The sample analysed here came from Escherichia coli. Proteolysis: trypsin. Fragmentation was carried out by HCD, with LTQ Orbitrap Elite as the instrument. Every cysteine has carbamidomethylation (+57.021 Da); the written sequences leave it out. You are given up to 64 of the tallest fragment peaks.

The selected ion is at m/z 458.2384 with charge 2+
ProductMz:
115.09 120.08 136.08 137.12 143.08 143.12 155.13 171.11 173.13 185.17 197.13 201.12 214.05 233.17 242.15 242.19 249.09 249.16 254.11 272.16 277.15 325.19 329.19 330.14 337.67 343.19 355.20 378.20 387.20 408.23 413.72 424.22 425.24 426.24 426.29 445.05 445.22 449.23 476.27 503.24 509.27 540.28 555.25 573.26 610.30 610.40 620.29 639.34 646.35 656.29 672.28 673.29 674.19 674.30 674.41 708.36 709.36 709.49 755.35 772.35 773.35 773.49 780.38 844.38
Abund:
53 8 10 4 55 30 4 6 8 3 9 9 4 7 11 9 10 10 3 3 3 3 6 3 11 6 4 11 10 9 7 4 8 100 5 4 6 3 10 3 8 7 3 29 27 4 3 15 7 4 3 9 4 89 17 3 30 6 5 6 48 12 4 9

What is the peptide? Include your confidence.
AAVTM[+15.9949]PSSK[+8.0142]
How sure: high, 99%

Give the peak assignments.
115.09: a2, 137.12: y1-H2O, 143.08: b2, 143.12: internal AV-CO, 155.13: y1, 171.11: internal AV, 173.13: internal VT-CO, 201.12: internal VT, 242.15: b3, 249.09: internal TM[+15.9949], 272.16: internal AVT, 325.19: b4-H2O, 329.19: y3, 337.67: y6^2, 343.19: b4, 355.20: y7-CH4SO^2, 378.20: y7-H2O^2, 387.20: y7^2, 408.23: y4-H2O, 413.72: y8-H2O^2, 426.24: y4, 445.22: internal VTM[+15.9949]P, 449.23: precursor-H2O^2

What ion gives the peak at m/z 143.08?
The peak at m/z 143.08 is assigned to b2, which represents the first 2 residues (AA), charge 1+.

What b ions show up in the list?
b2, b3 and b4.

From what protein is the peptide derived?
Small ribosomal subunit protein uS8 (rpsH, P0A7W9), residues 23 to 31.